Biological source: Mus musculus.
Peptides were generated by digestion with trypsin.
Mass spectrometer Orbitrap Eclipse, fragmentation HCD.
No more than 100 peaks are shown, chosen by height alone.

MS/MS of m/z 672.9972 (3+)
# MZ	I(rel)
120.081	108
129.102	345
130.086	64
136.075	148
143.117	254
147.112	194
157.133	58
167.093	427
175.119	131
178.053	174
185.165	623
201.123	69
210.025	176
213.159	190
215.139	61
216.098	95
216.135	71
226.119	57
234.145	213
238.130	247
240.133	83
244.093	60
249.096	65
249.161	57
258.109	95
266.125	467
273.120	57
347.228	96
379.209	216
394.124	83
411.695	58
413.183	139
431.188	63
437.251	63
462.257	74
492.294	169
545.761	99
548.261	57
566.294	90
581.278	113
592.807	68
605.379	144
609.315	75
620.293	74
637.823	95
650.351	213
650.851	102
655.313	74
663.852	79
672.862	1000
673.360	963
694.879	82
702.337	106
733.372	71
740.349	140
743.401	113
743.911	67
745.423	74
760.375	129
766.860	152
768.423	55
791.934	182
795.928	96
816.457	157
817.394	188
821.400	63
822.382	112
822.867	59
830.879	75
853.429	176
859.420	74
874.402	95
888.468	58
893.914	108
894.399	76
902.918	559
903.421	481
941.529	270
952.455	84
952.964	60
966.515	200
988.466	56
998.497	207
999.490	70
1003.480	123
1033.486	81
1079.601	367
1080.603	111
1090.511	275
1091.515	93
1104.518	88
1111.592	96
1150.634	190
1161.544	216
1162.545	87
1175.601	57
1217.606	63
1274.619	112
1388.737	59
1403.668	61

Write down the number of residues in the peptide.
Peptide length = 17 residues.

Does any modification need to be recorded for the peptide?
Yes. On the peptide: carbamidomethylation on H13.

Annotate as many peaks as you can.
136.075 immonium Y, 175.119 y1, 185.165 a2, 213.159 b2, 273.120 int GSQ, 437.251 y3, 545.761 y8 2+, 566.294 y4, 581.278 y9 2+, 637.823 y10 2+, 702.337 y11 2+, 760.375 y5, 766.860 y12 2+, 817.394 y6, 822.382 y13-NH3 2+, 830.879 y13 2+, 874.402 y14 2+, 893.914 y15-H2O 2+, 894.399 y15-NH3 2+, 902.918 y15 2+, 903.421 y15 2+ 13C, 952.455 y16 2+, 952.964 y16 2+ 13C, 1003.480 y7, 1090.511 y8, 1091.515 y8 13C, 1161.544 y9, 1162.545 y9 13C, 1274.619 y10, 1403.668 y11

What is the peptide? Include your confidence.
LVGSQEELASWGH[+57.0215]EYVR
Assignment confidence: probable

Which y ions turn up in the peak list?
y1, y3, y4, y5, y6, y7, y8, y9, y10, y11, y12, y13, y14, y15 and y16.